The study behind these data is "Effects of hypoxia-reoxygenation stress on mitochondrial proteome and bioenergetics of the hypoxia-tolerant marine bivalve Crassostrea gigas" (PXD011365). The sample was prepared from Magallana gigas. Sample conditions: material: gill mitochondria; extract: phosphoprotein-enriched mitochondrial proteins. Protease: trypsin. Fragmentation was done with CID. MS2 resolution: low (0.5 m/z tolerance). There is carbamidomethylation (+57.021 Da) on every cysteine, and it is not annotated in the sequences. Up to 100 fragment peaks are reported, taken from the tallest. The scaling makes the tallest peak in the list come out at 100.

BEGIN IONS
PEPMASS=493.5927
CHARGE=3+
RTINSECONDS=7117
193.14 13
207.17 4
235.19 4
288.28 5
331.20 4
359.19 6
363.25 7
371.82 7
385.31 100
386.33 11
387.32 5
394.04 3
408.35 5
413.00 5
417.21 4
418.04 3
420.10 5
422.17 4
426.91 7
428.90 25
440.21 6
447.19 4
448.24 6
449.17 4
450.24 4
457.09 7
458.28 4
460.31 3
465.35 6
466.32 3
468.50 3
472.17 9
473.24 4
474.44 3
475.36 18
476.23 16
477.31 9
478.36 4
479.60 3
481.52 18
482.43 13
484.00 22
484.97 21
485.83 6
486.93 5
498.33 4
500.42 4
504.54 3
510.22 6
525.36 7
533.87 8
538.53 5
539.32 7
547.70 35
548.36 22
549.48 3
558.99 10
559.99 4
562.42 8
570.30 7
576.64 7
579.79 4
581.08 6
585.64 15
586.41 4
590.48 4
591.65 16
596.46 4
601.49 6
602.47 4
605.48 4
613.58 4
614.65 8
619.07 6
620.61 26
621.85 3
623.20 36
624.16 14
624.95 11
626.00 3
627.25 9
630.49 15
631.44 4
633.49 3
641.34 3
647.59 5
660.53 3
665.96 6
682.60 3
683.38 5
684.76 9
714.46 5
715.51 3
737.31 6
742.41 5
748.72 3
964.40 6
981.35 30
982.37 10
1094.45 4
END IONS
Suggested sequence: SFQFLNDEIPIR
Estimated probability: 99%
Alternative assignments: none
Modifications: none
Elemental formula: C68H103N17O20
Monoisotopic mass: 1477.7565 Da
Mass error: -0.2 ppm
Explained intensity: 35%
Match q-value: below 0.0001
Measured neutral mass: 1477.756 Da
Labelled peaks:
193.14 → y3^2
235.19 → b2
288.28 → y2
385.31 → y3
386.33 → y3+i
428.90 → y7^2
498.33 → y4
510.22 → b4
547.70 → b9^2
558.99 → y9^2
623.20 → b5 or y10^2
627.25 → y5
737.31 → b6
742.41 → y6
981.35 → b8
982.37 → b8+i
1094.45 → b9